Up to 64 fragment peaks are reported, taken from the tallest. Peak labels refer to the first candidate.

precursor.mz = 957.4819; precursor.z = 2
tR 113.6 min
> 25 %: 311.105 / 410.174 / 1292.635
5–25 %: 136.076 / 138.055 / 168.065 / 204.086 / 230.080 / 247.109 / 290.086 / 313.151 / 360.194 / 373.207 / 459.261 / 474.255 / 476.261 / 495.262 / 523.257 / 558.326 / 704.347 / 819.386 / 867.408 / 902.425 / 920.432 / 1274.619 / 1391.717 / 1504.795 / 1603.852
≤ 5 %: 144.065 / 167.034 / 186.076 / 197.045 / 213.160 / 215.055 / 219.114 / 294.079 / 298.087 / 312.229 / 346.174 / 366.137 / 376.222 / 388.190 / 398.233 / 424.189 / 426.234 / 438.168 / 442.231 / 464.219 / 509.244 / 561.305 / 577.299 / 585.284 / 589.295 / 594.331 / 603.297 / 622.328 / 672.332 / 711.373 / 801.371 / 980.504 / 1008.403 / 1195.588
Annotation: [(373.207, "y3 +PEK"), (474.255, "y4 +T"), (603.297, "y5 +E"), (704.347, "y6 +T"), (867.408, "y7 +Y"), (1195.588, "y10 +SQL"), (1292.635, "y11 +P"), (1504.795, "y13 +LV"), (1603.852, "y14 +V"), (311.105, "b2 +YM(ox)"), (410.174, "b3 +V"), (523.257, "b4 +L"), (622.328, "b5 +V"), (585.284, "y5-H2O"), (589.295, "y10-H2O++"), (1274.619, "y11-H2O"), (247.109, "b2-CH4SO"), (346.174, "b3-CH4SO"), (459.261, "b4-CH4SO"), (558.326, "b5-CH4SO"), (495.262, "a4"), (594.331, "a5"), (213.160, "int(VL)"), (312.229, "int(VLV)"), (313.151, "int(PSQ)"), (360.194, "int(M(ox)VL)"), (426.234, "int(PSQL)"), (136.076, "Y immonium")]
Best candidate: YM(ox)VLVPSQLYTETPEK
How sure: confident
PTMs: oxidation on M2 | Molecular formula: C87H136N18O28S | Theoretical neutral mass: 1912.9492 Da | Mass error: +0.0 ppm | Backbone bonds with an ion: 10 of 15 | Observed mass: 1912.949 Da

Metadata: The peptides come from proteins digested with trypsin. The data come from Q Exactive Plus.